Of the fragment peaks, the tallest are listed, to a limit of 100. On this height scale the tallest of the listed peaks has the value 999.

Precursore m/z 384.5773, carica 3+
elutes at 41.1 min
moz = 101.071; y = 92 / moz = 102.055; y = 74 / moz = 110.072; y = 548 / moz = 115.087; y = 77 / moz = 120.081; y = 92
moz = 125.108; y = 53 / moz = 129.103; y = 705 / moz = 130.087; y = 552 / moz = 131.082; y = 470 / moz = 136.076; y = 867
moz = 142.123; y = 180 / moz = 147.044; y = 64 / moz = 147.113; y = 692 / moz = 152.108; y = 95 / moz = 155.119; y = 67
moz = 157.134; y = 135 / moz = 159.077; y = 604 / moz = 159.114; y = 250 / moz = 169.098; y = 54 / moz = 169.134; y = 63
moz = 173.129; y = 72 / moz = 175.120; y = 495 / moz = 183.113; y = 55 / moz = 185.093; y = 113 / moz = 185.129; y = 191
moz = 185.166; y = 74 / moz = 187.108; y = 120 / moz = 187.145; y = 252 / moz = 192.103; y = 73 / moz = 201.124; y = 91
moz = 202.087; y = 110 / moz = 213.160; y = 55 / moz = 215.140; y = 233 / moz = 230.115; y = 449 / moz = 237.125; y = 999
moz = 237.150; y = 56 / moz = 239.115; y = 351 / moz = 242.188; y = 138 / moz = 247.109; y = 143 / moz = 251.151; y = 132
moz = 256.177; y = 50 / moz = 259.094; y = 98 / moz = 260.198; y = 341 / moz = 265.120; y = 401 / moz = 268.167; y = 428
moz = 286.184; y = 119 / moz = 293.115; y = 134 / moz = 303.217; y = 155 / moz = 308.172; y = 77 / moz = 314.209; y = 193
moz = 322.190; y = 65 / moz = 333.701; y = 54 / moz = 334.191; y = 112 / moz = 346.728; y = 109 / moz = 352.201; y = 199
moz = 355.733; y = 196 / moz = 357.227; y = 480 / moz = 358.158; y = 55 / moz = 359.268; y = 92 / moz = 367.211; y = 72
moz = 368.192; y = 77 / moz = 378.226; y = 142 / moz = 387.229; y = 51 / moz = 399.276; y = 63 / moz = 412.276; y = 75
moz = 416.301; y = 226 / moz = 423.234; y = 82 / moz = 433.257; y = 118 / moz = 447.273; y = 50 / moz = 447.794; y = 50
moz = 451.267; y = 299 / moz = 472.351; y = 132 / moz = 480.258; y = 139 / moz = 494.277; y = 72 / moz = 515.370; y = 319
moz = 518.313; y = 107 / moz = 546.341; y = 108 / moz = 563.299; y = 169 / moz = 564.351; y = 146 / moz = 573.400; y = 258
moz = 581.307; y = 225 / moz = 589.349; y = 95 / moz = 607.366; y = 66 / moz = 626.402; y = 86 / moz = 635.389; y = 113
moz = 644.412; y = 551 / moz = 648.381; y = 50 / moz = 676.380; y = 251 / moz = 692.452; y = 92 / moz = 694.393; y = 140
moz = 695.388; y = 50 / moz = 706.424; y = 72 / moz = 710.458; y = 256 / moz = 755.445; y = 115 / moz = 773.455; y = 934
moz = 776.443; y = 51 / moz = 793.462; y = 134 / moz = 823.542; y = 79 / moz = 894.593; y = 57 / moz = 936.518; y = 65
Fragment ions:
y1 147.113
y2 260.198
y3 359.268
y4 472.351
y5 573.400
y6 710.458
y6²⁺ 355.733
y7 823.542
y7²⁺ 412.276
y8²⁺ 447.794
b2 187.108
b8 793.462
y1-H2O 129.103
y1-NH3 130.087
y2-H2O 242.188
y6-H2O 692.452
y6-H2O²⁺ 346.728
y10-NH3²⁺ 518.313
b2-H2O 169.098
a2 159.114
internal-SAA 230.115
internal-TLV 314.209
internal-ALH 322.190
internal-LHT-H2O 334.191
internal-LHT 352.201
internal-ALHT 423.234
internal-HTLV 451.267
imm(H) 110.072
Sequence: VSAALHTLVLK, secure, 99%
Chemical formula: C53H94N14O14
Monoisotopic mass: 1150.7074 Da
Precursor mass error: +2.3 ppm
Share of listed intensity explained: 33%
Bond coverage: 9 of 10
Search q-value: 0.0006
Protein: Leucine-rich alpha-2-glycoprotein (LRG1, A0A6J2C9H9)
Location: 145-155
Protein's organism: Zalophus californianus
Neutral mass: 1150.710 Da
Order not fixed by the main ion series: V1-S2

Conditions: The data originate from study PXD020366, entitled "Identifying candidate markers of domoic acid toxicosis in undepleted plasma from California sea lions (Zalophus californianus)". The sample comes from Zalophus californianus. Re-analysis of undepleted plasma from California sea lions with or without chronic domoic acid toxicosis, to find candidate protein markers of the disease. 31 plasma samples (14 with toxicosis, 17 without) were analysed in randomized order by label-free shotgun proteomics, with a pooled sample as technical replicate. The sample: material: plasma, undepleted. The proteins had been digested by trypsin. The instrument in this experiment was Orbitrap Fusion Lumos.